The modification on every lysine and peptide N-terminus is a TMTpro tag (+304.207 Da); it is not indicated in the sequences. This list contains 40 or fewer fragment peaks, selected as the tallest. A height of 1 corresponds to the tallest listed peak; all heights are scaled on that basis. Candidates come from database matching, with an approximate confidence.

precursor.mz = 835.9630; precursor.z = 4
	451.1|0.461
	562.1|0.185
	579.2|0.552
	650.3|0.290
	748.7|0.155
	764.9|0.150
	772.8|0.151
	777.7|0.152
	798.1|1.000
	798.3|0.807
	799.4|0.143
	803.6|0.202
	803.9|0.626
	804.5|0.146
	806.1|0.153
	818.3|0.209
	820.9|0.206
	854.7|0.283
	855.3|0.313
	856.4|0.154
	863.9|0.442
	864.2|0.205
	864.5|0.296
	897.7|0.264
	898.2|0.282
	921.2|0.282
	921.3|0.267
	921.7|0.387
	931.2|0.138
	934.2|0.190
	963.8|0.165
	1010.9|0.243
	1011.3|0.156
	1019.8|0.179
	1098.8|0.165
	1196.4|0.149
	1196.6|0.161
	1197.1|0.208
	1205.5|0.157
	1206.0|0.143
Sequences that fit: unidentified
Observed mass: 3339.823 Da

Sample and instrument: In terms of species, the sample is from Homo sapiens. Sample details: material: pluripotent stem cell chromatin; extract: anti-PCGF3+5 chromatin immunoprecipitation (RIME). Digestion of the proteins employed trypsin. Mass spectrometer Orbitrap Fusion Lumos, fragmentation CID. Fragment m/z values are accurate only to about 0.5.